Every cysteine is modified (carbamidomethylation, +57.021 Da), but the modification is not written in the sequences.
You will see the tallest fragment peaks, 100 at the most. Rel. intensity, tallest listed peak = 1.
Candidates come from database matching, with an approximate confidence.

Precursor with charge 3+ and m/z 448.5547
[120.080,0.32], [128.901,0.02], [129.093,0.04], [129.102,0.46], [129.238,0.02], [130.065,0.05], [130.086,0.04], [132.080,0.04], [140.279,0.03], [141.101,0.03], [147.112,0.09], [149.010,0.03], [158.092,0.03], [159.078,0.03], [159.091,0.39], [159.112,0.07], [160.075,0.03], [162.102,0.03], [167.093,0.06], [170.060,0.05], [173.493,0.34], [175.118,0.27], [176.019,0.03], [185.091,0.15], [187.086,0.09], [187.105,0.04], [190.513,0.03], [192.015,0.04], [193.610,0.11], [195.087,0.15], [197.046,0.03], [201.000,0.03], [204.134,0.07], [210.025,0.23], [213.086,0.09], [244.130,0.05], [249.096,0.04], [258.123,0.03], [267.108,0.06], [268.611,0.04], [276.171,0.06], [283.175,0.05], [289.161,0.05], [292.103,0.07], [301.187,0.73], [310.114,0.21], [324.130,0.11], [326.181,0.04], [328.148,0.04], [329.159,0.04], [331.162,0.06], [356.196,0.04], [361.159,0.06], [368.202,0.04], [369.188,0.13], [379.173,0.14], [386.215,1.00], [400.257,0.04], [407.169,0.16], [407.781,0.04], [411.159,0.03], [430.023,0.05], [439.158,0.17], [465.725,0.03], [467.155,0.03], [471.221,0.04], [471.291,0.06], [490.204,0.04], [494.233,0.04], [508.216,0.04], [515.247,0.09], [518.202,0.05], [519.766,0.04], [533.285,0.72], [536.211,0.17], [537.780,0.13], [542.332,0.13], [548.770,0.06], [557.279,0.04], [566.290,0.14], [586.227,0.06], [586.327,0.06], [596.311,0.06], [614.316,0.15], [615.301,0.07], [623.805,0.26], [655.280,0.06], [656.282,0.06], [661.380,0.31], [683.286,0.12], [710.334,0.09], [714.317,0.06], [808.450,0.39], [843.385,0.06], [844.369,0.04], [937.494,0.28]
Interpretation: PDGHEFKFPNR
Certainty: confident
Competing matches: none close
Mods: none
Chemical formula: C61H86N18O17
Calculated mass: 1342.6418 Da
Precursor error: +0.3 ppm
Matched intensity: 54%
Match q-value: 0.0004
Precursor neutral mass: 1342.642 Da
Peaks accounted for: y1 +R = 175.118, y2 +N = 289.161, y3 +P = 386.215, y3(2+) = 193.610, y4 +F = 533.285, y5 +K = 661.380, y6 +F = 808.450, y7 +E = 937.494, y8(2+) +H = 537.780, y9(2+) +G = 566.290, y10(2+) +D = 623.805, b2 +PD = 213.086, b4 +GH = 407.169, b5 +E = 536.211, b5(2+) = 268.611, b6 +F = 683.286, y1-NH3 = 158.092, y3-H2O = 368.202, y3-NH3 = 369.188, y9-H2O(2+) = 557.279, b5-H2O = 518.202, a2 = 185.091, a4 = 379.173, a5 = 508.216, internal GH-CO = 167.093, internal GH = 195.087, internal HE = 267.108, internal FK = 276.171, internal DGH = 310.114, internal GHE = 324.130, internal DGHE = 439.158, imm(F) = 120.080

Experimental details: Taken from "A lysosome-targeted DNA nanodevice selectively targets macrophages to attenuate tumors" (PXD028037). Taxonomy: Mus musculus. Proteins were cut into peptides with trypsin. Peptides were fragmented with HCD and the spectra were recorded on Orbitrap Fusion Lumos.